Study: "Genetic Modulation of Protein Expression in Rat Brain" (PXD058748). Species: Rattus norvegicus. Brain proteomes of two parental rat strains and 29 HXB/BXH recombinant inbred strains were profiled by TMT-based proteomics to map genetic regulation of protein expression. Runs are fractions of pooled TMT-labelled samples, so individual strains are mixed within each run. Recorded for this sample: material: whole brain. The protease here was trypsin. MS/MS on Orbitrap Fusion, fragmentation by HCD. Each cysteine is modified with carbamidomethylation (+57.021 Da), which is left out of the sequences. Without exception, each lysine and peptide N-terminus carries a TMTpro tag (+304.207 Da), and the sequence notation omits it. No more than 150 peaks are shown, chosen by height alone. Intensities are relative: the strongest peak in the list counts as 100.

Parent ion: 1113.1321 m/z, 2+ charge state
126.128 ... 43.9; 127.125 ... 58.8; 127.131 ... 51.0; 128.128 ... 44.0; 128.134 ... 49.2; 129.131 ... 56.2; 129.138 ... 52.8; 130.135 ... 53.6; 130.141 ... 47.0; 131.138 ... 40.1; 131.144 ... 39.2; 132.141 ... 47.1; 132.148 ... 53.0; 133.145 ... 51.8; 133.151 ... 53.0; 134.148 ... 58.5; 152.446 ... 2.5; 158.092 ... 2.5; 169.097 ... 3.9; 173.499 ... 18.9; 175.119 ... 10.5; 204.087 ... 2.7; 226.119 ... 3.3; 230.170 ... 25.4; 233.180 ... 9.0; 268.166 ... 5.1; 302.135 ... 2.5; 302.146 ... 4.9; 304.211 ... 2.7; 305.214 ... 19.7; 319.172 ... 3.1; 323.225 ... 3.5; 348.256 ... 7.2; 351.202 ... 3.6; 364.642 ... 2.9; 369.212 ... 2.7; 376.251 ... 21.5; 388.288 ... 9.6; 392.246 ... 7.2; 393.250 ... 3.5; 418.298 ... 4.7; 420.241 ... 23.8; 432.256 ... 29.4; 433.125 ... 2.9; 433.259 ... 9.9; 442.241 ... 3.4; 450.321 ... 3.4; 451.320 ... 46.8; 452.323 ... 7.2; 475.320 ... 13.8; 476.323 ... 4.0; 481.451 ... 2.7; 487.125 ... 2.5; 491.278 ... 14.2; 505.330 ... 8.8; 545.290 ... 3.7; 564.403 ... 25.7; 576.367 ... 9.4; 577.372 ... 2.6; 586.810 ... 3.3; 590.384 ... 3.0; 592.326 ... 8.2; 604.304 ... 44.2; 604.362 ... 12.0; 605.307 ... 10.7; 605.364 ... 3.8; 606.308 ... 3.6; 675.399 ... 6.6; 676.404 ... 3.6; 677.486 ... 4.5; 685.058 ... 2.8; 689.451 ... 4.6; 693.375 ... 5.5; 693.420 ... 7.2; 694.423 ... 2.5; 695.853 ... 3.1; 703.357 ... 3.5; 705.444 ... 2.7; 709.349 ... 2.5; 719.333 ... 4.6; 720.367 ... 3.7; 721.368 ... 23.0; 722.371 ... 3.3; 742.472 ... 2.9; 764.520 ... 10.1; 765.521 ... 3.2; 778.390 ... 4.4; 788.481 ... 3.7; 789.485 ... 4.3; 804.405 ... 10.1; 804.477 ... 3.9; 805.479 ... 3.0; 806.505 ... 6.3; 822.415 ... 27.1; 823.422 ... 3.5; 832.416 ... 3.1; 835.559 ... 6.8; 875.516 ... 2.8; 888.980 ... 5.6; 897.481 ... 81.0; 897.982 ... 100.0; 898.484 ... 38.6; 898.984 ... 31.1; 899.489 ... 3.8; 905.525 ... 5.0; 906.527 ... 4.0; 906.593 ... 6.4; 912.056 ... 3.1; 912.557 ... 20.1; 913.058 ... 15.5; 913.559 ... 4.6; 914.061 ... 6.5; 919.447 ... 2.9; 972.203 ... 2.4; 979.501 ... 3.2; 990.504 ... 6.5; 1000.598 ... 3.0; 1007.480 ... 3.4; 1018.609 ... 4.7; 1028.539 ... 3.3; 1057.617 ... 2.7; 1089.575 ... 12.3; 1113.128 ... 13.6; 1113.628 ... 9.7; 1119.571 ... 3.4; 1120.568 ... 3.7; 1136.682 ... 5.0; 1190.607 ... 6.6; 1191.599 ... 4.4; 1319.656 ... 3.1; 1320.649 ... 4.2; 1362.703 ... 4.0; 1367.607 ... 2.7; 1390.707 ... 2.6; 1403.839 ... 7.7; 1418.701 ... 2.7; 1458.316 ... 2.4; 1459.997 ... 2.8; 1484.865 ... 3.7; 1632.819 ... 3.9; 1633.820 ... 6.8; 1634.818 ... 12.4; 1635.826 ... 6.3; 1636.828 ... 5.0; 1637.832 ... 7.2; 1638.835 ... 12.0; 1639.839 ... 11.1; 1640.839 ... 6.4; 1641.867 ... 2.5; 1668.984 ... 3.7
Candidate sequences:
1. DATETPAVTEAASILK (99%)
Bond coverage: 13 of 15; Species: Rattus norvegicus; Neutral mass: 2224.250 Da; Order not fixed by the main ion series: P6-A7, T9-E10
Peak labels: y1 at 451.320, y2 at 564.403, y3 at 677.486, y4 at 764.520, y5 at 835.559, y6 at 906.593, y8 at 1136.682, y11 at 1403.839, b1 at 420.241, b2 at 491.278, b3 at 592.326, b4 at 721.368, b5 at 822.415, b7 at 990.504, b8 at 1089.575, b10 at 1319.656, b11 at 1390.707, y7-NH3 at 1018.609, y11-H2O(2+) at 693.420, b4-H2O at 703.357, b5-H2O at 804.405, a1 at 392.246, a4 at 693.375, a11 at 1362.703, precursor(2+) at 1113.128, internal PAV at 268.166, internal ATE at 302.135, internal TPAV at 369.212, whole tag at 305.214, reporter at 126.128, reporter at 127.125, reporter at 127.131, reporter at 128.128, reporter at 128.134, reporter at 129.131, reporter at 129.138, reporter at 130.135, reporter at 130.141, reporter at 131.138, reporter at 131.144, reporter at 132.141, reporter at 132.148, reporter at 133.145, reporter at 133.151, reporter at 134.148, a1 iso1 at 393.250, y1 iso1 at 452.323, b4 iso1 at 722.371, y4 iso1 at 765.521, b5 iso1 at 823.422, precursor(2+) iso1 at 1113.628, b10 iso1 at 1320.649